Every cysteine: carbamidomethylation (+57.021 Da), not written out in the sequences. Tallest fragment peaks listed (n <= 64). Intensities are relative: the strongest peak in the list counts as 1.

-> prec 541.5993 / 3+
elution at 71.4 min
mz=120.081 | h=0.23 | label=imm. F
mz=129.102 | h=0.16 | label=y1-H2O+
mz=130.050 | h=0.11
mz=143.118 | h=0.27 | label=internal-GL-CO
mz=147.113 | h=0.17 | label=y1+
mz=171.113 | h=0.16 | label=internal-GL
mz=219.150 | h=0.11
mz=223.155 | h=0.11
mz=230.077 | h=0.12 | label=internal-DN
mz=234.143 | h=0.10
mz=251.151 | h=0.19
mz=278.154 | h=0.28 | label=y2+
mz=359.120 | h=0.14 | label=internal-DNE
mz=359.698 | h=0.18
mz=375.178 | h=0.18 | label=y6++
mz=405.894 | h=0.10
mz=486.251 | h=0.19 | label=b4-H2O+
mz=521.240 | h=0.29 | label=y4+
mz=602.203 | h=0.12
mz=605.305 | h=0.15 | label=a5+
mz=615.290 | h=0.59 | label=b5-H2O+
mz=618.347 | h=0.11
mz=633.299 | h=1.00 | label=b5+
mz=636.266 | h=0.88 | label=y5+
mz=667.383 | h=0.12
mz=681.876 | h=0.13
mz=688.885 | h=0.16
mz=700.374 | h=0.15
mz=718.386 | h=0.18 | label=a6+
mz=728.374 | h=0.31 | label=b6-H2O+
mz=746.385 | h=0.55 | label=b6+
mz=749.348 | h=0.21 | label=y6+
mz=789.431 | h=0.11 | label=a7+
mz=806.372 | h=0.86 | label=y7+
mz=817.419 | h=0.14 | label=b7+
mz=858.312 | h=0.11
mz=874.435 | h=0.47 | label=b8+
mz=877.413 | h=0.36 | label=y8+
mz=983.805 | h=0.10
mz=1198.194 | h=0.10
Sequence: EFRAELAGLDNEMK (prob. 99%)
Elemental formula: C69H111N19O24S
Monoisotopic mass: 1621.7770 Da
Explained intensity: 80%
Bond coverage: 8 of 13
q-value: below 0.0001
From protein: Uncharacterized protein LOC113494159 isoform X1 (LOC113494159, A0A7E5VIY4)
Species: Trichoplusia ni
Neutral mass: 1621.776 Da
Residues the ladder does not order: E1-E5, N11-E12

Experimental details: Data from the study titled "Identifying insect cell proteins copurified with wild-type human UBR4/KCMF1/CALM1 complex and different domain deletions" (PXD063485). Source species: Trichoplusia ni. The sample: strain: High Five cells; material: purified recombinant human UBR4/KCMF1/CALM1 complex with copurified insect proteins; extract: HisTrap affinity and size-exclusion purification. Digest: trypsin. Spectra were acquired by HCD fragmentation; the instrument was Orbitrap Exploris 480.